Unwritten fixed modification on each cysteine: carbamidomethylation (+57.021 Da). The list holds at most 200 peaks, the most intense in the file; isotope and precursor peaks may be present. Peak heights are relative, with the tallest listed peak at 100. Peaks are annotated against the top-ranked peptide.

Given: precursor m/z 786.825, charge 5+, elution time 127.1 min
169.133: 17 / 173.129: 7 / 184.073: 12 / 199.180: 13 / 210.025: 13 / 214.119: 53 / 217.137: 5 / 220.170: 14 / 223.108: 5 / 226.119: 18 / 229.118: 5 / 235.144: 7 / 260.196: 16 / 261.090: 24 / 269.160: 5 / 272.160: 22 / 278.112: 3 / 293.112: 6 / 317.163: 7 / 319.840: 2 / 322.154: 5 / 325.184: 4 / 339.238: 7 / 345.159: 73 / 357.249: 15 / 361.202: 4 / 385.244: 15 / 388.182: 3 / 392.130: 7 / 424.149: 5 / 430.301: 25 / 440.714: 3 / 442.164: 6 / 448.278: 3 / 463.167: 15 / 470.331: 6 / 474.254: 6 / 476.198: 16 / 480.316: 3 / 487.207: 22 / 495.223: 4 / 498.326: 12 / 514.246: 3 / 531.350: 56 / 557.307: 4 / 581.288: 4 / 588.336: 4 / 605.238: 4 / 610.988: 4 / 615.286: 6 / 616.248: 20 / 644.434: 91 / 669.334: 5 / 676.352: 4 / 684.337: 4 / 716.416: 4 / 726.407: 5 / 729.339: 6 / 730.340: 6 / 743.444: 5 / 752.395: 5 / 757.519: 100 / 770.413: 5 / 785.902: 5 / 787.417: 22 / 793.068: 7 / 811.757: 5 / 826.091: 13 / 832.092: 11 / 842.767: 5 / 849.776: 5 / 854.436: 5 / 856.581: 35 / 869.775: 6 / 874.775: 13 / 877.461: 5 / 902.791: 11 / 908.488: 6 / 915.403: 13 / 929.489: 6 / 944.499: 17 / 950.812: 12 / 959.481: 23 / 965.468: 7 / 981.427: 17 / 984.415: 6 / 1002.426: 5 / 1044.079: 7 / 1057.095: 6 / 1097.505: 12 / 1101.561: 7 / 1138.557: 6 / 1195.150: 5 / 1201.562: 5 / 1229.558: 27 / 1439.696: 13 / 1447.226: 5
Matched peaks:
229.12,internal-ID
260.20,y(2)
272.16,internal-ASL
322.15,a(2)
325.18,internal-LNP
339.24,internal-PLK
385.24,internal-LLTG
388.18,internal-SAQT
430.30,y(4)
487.21,b(3)
531.35,y(5)
615.29,b(10)²⁺
616.25,b(4)
644.43,y(6)
729.34,b(5)
757.52,y(7)
856.58,y(8)
874.78,b(23)³⁺
915.40,b(7)
984.42,b(8)-H2O
1002.43,b(8)
1097.51,b(9)-H2O
1138.56,b(20)-NH3²⁺
1201.56,a(10)
1229.56,b(10)
1439.70,b(12)
1447.23,b(26)-H2O²⁺
Candidates:
* YWHEIDASLNPLKPDKVSAQTVETTSYVLLTGLIK (0.90)
PTMs: none
Chemical formula: C180H285N43O55
Share of listed intensity explained: 45%
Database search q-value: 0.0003
Source protein: Complement C5 isoform X1 (c5, A0A1S3PRG9)
Protein positions: 1242-1276
Protein's organism: Salmo salar

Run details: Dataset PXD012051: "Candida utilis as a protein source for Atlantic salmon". Taxon: Salmo salar. Sample details: material: blood plasma. The peptides result from digestion with trypsin. Source instrument: Q Exactive.